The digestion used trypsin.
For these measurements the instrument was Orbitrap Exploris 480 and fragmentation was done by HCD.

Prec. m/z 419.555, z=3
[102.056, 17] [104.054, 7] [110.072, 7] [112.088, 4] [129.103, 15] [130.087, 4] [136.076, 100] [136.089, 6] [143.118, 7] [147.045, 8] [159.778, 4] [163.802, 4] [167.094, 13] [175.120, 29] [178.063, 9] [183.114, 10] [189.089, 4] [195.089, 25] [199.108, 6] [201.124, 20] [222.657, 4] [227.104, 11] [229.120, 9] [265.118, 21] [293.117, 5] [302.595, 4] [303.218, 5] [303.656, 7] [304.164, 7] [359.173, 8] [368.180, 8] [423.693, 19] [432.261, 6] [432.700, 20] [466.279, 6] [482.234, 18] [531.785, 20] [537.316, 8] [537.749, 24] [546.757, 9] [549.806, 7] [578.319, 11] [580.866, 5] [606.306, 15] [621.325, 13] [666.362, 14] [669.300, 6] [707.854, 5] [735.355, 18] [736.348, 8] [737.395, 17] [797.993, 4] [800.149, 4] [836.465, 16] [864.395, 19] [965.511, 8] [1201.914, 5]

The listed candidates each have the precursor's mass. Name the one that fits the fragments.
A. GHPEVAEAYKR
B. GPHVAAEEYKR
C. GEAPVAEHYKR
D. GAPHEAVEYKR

Candidate A.

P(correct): 99%
Assignments: immonium E 102.056, immonium H 110.072, immonium R-NH3 112.088, immonium Y 136.076, a2 167.094, y1 175.120, b2 195.089, y2 303.218, y3 466.279, y9(2+) 531.785, y4 537.316, y5 666.362, y6 737.395, y7 836.465, y8 965.511